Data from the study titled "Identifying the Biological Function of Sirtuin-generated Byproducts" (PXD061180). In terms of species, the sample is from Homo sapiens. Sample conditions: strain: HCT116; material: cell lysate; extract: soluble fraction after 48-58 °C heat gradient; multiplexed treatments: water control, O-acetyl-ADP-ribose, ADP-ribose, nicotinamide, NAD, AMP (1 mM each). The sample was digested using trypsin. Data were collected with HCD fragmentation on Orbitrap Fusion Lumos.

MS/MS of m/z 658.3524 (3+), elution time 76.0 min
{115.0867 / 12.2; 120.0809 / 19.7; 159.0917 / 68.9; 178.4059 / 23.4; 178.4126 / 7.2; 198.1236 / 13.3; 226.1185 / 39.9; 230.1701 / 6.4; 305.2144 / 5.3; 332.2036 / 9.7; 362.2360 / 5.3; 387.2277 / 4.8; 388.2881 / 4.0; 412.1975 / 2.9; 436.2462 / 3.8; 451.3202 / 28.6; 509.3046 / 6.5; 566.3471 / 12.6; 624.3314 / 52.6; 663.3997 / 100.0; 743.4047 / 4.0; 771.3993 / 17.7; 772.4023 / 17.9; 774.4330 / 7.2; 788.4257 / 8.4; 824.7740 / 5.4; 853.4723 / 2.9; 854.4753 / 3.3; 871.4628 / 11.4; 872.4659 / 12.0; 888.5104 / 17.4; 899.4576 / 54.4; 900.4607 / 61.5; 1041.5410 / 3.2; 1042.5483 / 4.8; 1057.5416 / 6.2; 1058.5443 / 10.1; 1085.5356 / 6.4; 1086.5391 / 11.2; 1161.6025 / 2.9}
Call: (+304.21)-GFDFQWPQPDK(+304.21) [near certain, 99%]
Mods: a TMTpro tag on the N-terminus and a TMTpro tag on K11
Elemental formula: C81[13C]14H135N17[15N]4O24
Theoretical neutral mass: 1972.0340 Da
Precursor mass error: +0.7 ppm
Explained intensity: 82%
Bond coverage: 9 of 10
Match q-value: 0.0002
Protein: Regulator of nonsense transcripts 1 (UPF1, Q92900)
Organism: Homo sapiens
Marked peaks: {"y1": 451.3202, "y2": 566.3471, "y3": 663.3997, "y3^2": 332.2036, "y5": 888.5104, "b1": 362.2360, "b2": 509.3046, "b3": 624.3314, "b4": 771.3993, "b5": 899.4576, "b6": 1085.5356, "y4-17": 774.4330, "y4-18^2": 387.2277, "y5-17^2": 436.2462, "a4": 743.4047, "a5": 871.4628, "a6": 1057.5416, "internal-PQ-28": 198.1236, "internal-PQ": 226.1185, "internal-QWP": 412.1975, "imm(F)": 120.0809, "imm(W)": 159.0917, "tag ion": 305.2144, "a5+i": 872.4659, "b5+i": 900.4607}